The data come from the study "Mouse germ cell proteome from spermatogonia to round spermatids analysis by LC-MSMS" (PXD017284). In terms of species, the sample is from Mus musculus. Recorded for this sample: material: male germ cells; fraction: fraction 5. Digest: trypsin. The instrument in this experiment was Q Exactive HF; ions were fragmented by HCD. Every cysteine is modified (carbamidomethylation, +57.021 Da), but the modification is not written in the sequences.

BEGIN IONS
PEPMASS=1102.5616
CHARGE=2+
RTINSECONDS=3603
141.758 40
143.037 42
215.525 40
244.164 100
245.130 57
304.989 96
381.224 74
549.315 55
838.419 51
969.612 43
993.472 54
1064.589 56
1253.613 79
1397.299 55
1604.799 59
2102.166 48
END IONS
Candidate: MLINQHTLLFGGDTNPAHPK, probability 90%
Elemental formula: C98H154N28O28S | Calculated monoisotopic mass: 2203.1208 Da | Error: -5.5 ppm | Intensity explained: 62% | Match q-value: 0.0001 | Source protein: [Pyruvate dehydrogenase (acetyl-transferring)] kinase isozyme 3, mitochondrial (Pdk3, Q922H2) | Position in protein: 163-182 | Protein's organism: Mus musculus | Stretches of unproven order: M1-L2, I3-Q5, H6-T7, G11-N15, P16-A17, P19-K20
Fragment assignments: 244.164 [y2]; 245.130 [b2]; 381.224 [y3]; 549.315 [y5]; 838.419 [b7]; 993.472 [y10]; 1064.589 [b9]; 1253.613 [y12]; 1604.799 [y15]